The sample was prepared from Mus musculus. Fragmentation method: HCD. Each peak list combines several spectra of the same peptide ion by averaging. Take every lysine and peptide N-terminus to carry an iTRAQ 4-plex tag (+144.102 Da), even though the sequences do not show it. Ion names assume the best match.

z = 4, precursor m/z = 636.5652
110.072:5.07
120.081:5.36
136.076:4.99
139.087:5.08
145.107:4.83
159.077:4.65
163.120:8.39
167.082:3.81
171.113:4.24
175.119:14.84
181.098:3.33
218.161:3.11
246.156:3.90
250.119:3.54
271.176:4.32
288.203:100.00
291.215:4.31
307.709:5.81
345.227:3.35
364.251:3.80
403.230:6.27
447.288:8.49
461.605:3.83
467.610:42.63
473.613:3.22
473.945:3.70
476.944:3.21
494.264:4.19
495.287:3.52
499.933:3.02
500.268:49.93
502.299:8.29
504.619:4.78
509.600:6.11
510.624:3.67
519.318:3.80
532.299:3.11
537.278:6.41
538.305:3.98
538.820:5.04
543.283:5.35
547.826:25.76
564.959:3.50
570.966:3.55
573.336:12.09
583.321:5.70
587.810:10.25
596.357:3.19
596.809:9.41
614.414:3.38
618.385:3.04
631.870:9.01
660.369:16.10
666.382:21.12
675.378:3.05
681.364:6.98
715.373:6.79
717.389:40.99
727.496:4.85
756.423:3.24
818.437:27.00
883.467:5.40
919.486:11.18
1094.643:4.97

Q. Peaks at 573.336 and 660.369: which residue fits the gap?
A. The gap is 87.033, which matches serine (S), residue mass 87.032.

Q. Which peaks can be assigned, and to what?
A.
ion	m/z
y(1)	175.119
y(2)	288.203
y(3)	403.230
y(4)	502.299
y(5)	573.336
y(6)	660.369
y(7)	717.389
y(8)	818.437
y(9)	919.486
b(1)	246.156
b(2)	345.227
b(4)	614.414
b(4)^2	307.709
b(5)	727.496
b(5)^2	364.251
b(10)^2	596.809
y(2)-17	271.176
y(11)-98^2	543.283
b(7)-98^2	447.288
b(9)-98^2	519.318
b(10)-98	1094.643
b(10)-98^2	547.826
b(10)-18^2	587.810
b(11)-98^2	596.357
b(12)-98^2	631.870
b(13)-98^2	715.373
a(1)	218.161
internal TG	159.077
internal AV	171.113
tag ion	145.107

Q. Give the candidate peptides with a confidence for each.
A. TVIRLPS(ph)GSGPAS(ph)PTTGSAVDIR (0.85); or TVIRLPSGS(ph)GPAS(ph)PTTGSAVDIR (0.10)